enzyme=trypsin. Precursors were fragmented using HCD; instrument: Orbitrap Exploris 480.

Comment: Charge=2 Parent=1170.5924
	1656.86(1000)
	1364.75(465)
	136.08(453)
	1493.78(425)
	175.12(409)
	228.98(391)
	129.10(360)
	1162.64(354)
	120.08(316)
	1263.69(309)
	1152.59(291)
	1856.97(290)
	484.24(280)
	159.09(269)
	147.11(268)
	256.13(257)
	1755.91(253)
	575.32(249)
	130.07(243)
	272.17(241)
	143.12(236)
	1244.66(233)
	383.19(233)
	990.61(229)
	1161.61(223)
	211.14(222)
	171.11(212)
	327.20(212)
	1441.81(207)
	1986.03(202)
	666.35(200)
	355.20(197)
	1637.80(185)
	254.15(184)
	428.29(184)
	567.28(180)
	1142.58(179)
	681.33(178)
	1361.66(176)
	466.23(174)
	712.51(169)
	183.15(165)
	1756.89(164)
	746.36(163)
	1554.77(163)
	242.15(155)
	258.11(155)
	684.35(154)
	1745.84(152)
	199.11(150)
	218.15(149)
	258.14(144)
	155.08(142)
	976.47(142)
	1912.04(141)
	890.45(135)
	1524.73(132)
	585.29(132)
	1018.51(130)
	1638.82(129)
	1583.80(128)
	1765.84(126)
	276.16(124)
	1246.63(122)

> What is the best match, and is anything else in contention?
{"TPGVETVYETTGDYDIIVIVR": "high"}

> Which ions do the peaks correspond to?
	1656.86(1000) [y(14)+]
	1364.75(465) [y(12)+]
	136.08(453) [Imm-Y]
	1493.78(425) [y(13)+]
	175.12(409) [y(1)+]
	228.98(391) [n/a]
	129.10(360) [n/a]
	1162.64(354) [y(10)+]
	120.08(316) [n/a]
	1263.69(309) [y(11)+]
	1152.59(291) [n/a]
	1856.97(290) [y(16)+]
	484.24(280) [b(5)+]
	159.09(269) [n/a]
	147.11(268) [n/a]
	256.13(257) [b(3)+]
	1755.91(253) [y(15)+]
	575.32(249) [n/a]
	130.07(243) [n/a]
	272.17(241) [n/a]
	143.12(236) [n/a]
	1244.66(233) [n/a]
	383.19(233) [internal PGVE]
	990.61(229) [y(8)+]
	1161.61(223) [precursor-H2O++]
	211.14(222) [n/a]
	171.11(212) [a(2)+]
	327.20(212) [a(4)+]
	1441.81(207) [n/a]
	1986.03(202) [y(17)+]
	666.35(200) [b(7)-H2O+]
	355.20(197) [b(4)+]
	1637.80(185) [n/a]
	254.15(184) [internal PGV]
	428.29(184) [n/a]
	567.28(180) [b(6)-H2O+]
	1142.58(179) [n/a]
	681.33(178) [n/a]
	1361.66(176) [n/a]
	466.23(174) [b(5)-H2O+]
	712.51(169) [y(6)+]
	183.15(165) [n/a]
	1756.89(164) [n/a]
	746.36(163) [n/a]
	1554.77(163) [n/a]
	242.15(155) [n/a]
	258.11(155) [n/a]
	684.35(154) [b(7)+]
	1745.84(152) [n/a]
	199.11(150) [b(2)+]
	218.15(149) [n/a]
	258.14(144) [n/a]
	155.08(142) [internal PG]
	976.47(142) [b(9)+]
	1912.04(141) [n/a]
	890.45(135) [n/a]
	1524.73(132) [n/a]
	585.29(132) [b(6)+]
	1018.51(130) [n/a]
	1638.82(129) [y(14)-H2O+]
	1583.80(128) [n/a]
	1765.84(126) [n/a]
	276.16(124) [n/a]
	1246.63(122) [n/a]

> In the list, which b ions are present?
b2, b3, b4, b5, b6, b7 and b9.

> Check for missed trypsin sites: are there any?
None present.

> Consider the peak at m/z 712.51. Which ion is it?
The ion y(6)+ accounts for m/z 712.51: the last 6 residues (IIVIVR), charge 1+.